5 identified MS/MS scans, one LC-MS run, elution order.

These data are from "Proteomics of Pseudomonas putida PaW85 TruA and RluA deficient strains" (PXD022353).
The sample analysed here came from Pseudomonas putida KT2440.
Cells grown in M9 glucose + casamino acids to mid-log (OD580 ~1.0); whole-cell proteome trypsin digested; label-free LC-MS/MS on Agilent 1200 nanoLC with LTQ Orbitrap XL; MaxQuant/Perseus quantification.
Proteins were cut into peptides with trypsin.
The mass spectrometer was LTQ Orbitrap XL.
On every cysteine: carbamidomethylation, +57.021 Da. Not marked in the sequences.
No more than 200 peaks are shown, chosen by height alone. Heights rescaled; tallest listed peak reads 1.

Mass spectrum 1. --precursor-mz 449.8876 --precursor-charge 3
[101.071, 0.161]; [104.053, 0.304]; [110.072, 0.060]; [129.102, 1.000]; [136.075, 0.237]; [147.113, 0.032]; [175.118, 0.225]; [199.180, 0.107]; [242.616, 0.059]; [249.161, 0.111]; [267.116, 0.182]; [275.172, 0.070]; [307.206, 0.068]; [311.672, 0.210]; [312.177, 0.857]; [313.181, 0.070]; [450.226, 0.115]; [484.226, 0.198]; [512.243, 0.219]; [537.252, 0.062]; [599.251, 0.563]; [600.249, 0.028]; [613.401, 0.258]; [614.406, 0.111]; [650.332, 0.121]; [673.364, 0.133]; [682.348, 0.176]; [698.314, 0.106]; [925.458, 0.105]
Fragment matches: y1 +R (175.12), y2 +H (312.18), y4 +GD (484.23), y4^2 (242.62), y5 +D (599.25), y6 +V (698.31), y8 +NI (925.46), b4 (537.25), b5 +I (650.33), a2 (267.12), imm M (104.05), imm H (110.07), imm Y (136.08), y2+i (313.18), y5+i (600.25)
Potential peptides:
1. MYKNIVDGDHR: 99%
Molecular formula: C57H90N18O18S
Share of listed intensity explained: 53%
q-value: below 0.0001
Source protein: DNA-directed RNA polymerase subunit beta (rpoB, Q88QP2)

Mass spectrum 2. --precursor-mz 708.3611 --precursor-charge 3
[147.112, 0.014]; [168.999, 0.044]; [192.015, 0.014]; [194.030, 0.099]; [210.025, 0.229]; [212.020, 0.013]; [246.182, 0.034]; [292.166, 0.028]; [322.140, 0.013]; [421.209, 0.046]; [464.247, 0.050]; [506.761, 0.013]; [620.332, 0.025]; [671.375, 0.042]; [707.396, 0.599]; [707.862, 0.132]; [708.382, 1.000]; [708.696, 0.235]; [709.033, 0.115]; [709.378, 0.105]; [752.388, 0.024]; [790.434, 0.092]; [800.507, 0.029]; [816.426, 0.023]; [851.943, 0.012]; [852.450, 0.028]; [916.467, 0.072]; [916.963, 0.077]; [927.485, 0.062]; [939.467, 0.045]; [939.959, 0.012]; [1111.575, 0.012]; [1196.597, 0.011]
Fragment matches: y1 +K (147.11), y2 +V (246.18), y8 (790.43), y9 +H (927.49), y9^2 (464.25), y15^2 (816.43), y16^2 +A (851.94), y17^2 +E (916.47), b2 +YK (292.17), b3 +E (421.21), b10 (1196.60), b13^2 +HGI (752.39), b17^2 (939.47), y17^2+i (916.96)
Potential peptides:
1. YKEAKESFNVHGISTGEVK: 99%
Molecular formula: C94H147N25O31
Share of listed intensity explained: 18%
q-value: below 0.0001

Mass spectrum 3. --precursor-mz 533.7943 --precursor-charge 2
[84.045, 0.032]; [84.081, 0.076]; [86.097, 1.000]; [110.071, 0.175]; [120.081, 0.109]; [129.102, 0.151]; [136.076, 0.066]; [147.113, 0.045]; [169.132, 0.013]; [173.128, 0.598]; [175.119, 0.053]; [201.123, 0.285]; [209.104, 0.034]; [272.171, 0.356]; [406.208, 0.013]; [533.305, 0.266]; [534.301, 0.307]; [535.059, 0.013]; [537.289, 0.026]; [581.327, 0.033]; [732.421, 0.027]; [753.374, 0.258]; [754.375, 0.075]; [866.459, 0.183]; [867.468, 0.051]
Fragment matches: y1 +K (147.11), y5 (581.33), y7 +GD (753.37), y8 +I (866.46), b2 +SL (201.12), y1-H2O (129.10), a2 (173.13), imm K-NH3 (84.08), imm L/I (86.10), imm F (120.08), y7+i (754.38), y8+i (867.47)
Potential peptides:
1. SLIGDSSFLK: 90%
Molecular formula: C48H79N11O16
Share of listed intensity explained: 67%
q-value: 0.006
Source protein: Transcriptional accessory protein (yhgF, Q88R88)

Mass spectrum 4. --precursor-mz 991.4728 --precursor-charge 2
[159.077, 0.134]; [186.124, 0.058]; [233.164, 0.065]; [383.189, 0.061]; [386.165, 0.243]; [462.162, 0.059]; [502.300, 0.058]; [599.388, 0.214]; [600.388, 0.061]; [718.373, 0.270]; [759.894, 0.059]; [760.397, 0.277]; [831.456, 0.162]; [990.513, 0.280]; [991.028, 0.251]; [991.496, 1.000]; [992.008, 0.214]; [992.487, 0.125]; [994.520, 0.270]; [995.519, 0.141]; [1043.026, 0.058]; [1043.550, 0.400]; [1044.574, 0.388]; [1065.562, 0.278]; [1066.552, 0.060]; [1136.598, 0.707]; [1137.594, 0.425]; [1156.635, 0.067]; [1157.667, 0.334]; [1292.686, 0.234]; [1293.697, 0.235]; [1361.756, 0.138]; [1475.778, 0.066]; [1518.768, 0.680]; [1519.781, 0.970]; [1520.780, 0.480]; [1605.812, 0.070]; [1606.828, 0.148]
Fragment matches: y5 (502.30), y7 +SE (718.37), y8 +L (831.46), y9 +Y (994.52), y10 +A (1065.56), y11 +A (1136.60), y13 +GV (1292.69), y15 +PE (1518.77), y15^2 (759.89), y16 +S (1605.81), internal AS (159.08), internal GK (186.12), y9+i (995.52), y11+i (1137.59), y13+i (1293.70), y15+i (1519.78), y15+2i (1520.78)
Potential peptides:
1. GM[Oxidation]TASPEGVAAYLSENAGKL: 90%
Molecular formula: C84H136N22O31S
Share of listed intensity explained: 54%
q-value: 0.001

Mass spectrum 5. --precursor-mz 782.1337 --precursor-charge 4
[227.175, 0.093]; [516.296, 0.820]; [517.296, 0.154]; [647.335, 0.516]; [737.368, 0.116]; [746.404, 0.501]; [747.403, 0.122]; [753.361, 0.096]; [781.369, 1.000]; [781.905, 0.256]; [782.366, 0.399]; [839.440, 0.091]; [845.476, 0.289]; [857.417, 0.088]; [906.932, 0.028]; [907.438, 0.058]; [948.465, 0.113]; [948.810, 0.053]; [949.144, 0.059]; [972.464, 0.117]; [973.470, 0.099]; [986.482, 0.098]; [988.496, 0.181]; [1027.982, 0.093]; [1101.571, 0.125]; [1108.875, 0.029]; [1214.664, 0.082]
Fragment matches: y4 (516.30), y5 +M (647.34), y6 +V (746.40), y7 +V (845.48), b2 +LI (227.18), b10 (988.50), b11 +L (1101.57), b12 +L (1214.66), y4+i (517.30), y6+i (747.40)
Potential peptides:
1. LILSDSNSSALLQEAGNDDSSYVVMPMRL: 90%
Molecular formula: C132H217N35O48S2
Share of listed intensity explained: 51%
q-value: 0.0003
Source protein: Beta sliding clamp (dnaN, P0A120)